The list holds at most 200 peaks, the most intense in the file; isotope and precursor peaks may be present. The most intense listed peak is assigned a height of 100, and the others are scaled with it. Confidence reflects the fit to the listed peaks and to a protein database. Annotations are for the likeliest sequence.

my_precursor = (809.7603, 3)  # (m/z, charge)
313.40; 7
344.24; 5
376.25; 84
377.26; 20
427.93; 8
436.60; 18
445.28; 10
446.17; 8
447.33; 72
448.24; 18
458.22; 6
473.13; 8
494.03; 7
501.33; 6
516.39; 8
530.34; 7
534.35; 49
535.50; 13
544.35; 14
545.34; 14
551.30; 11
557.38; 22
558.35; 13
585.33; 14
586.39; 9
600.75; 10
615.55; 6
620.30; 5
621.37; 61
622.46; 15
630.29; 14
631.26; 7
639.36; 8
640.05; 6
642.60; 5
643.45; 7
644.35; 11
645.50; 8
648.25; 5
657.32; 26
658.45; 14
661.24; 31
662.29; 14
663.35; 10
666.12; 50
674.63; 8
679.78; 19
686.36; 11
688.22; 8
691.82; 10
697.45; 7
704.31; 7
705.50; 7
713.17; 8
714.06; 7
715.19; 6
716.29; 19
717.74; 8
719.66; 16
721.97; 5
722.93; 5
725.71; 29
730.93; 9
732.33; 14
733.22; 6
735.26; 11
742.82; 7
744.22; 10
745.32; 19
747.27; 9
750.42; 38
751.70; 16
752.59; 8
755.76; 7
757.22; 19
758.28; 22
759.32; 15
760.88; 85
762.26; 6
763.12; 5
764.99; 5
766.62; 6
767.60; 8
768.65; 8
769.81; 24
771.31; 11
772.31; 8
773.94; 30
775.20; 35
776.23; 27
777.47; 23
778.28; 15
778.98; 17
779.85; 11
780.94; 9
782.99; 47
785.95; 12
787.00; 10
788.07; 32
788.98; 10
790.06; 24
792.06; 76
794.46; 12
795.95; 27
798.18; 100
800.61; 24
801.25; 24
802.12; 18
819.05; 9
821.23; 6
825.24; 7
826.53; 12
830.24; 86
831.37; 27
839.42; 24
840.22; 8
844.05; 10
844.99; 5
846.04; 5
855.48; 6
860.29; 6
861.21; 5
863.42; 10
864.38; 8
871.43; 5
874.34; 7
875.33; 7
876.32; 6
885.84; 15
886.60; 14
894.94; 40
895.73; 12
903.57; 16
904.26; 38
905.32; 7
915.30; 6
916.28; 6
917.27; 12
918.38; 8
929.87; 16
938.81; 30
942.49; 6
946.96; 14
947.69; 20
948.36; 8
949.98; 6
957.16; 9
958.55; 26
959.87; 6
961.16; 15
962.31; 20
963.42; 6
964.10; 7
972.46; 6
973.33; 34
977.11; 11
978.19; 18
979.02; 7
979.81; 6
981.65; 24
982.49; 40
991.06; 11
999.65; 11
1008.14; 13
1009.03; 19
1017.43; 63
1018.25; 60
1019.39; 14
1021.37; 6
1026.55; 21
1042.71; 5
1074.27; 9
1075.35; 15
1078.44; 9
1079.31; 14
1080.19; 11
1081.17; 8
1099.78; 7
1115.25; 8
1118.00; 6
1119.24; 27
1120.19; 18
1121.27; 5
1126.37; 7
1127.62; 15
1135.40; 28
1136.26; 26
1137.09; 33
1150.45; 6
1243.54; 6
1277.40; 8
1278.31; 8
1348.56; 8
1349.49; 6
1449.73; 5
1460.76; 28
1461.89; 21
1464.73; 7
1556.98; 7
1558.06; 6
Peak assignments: b1 (344.24), y1 (376.25), y1 M+1 (377.26), y2 (447.33), y2 M+1 (448.24), b2 (458.22), y3 (534.35), y3 M+1 (535.50), b3 (557.38), y4 (621.37), y4 M+1 (622.46), b11²⁺ (639.36), b4 (644.35), b12-H2O²⁺ (666.12), y5 (750.42), b14-H2O²⁺ (773.94), b14²⁺ (782.99), b15²⁺ (839.42), y6 (863.42), b16-H2O²⁺ (894.94), b16²⁺ (904.26), b17²⁺ (947.69), b18²⁺ (991.06), b19-H2O²⁺ (1017.43), b19²⁺ (1026.55), y19²⁺ (1042.71), b13 (1449.73)
Peptide call: (tmt)-NNVSSVSTTGTATDLESSAK(tmt) (99%)
Chemical formula: C94[13C]8H173N25[15N]2O40 | Mass error: +2.0 ppm | Matched intensity: 24% | Backbone bonds with an ion: 12 of 19 | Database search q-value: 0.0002 | Protein: Histone-lysine N-methyltransferase 2A (KMT2A, Q03164) | Residues: 2222-2241

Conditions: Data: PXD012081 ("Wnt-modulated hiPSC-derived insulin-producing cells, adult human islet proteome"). The sample analysed here came from Homo sapiens. The digest was prepared with trypsin. Data were collected with CID fragmentation on Orbitrap Fusion. Low-resolution MS/MS; allow 0.5 m/z on fragment masses.